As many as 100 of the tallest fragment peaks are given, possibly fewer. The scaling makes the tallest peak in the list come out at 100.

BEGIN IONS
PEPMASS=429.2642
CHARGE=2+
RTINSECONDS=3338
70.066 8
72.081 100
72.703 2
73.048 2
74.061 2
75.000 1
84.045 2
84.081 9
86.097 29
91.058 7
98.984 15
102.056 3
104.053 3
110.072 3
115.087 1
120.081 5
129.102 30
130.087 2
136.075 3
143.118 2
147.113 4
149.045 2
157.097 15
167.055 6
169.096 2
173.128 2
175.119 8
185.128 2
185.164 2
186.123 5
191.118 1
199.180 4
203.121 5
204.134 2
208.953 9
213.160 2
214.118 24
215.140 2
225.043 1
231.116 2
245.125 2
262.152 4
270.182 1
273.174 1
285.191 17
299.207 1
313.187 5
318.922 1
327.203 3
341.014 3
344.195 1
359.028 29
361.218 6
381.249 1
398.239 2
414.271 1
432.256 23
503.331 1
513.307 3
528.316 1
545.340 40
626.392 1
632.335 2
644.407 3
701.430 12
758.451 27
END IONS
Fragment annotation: y1 +R 175.119, y2 +S 262.152, y3 +V 361.218, y4 +A 432.256, y5 +L 545.340, y5 2+ 273.174, y6 +V 644.407, y7 +G 701.430, y8 +G 758.451, b2 +VG 157.097, b3 +G 214.118, b4 +V 313.187, y2-NH3 245.125, y3-NH3 344.195, y5-NH3 528.316, y6-H2O 626.392, a2 129.102, a3 186.123, a4 285.191, LA internal 185.128, VL-CO internal 185.164, VL internal 213.160, GVL internal 270.182, GGVL internal 327.203, imm V 72.081, imm L/I 86.097
Ranked matches:
1. VGGVLAVSR (high, 99%)
Elemental formula: C37H68N12O11 | Monoisotopic mass: 856.5131 Da | Precursor error: +0.9 ppm | Backbone bonds with an ion: 8 of 8 | Residues whose order the peaks leave open: none

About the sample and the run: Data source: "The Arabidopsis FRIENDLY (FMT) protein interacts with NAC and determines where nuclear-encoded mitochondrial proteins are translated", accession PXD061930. This sample is of Arabidopsis thaliana origin. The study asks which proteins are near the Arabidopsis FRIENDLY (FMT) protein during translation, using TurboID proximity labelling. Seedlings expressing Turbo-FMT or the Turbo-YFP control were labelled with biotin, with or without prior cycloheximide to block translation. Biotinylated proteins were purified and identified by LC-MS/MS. Sample details: material: seedlings; time: 8 days growth, 6 h biotin labelling; medium: liquid medium; extract: streptavidin-purified biotinylated proteins, on-bead trypsin digest. Proteolysis was carried out with trypsin. Tandem mass spectra were obtained on Q Exactive Plus.